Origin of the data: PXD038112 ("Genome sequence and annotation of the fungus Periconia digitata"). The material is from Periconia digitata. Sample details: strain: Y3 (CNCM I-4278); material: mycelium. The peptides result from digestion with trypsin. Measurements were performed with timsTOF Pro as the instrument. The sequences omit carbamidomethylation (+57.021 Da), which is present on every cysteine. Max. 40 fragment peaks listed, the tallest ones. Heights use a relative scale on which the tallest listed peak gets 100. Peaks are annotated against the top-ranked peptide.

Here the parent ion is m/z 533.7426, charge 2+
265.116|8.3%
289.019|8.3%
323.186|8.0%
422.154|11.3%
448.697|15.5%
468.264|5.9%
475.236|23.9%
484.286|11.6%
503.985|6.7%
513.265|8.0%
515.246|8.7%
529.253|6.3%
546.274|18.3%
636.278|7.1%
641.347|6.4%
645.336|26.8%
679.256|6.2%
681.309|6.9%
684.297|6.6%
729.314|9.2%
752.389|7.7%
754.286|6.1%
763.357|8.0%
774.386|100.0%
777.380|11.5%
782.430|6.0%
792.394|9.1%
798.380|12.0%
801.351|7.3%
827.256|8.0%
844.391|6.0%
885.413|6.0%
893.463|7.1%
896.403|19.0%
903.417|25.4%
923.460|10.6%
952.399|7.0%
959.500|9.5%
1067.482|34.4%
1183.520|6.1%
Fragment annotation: 774.39 = y6; 645.34 = y5; 903.42 = y7; 475.24 = y3; 546.27 = y4; 422.15 = b3; 729.31 = b6; 265.12 = a2; 529.25 = y4-NH3; 885.41 = y7-H2O
Putative peptide: YEEVAHYR (confident, 99%)
Modifications: none; Elemental formula: C48H67N13O15; Intensity explained: 46%; Bond coverage: 6 of 7; Protein match: Uncharacterized protein (PDIGIT_LOCUS13600, A0A9W4US28); Residues: 193-200; Observed mass: 1065.471 Da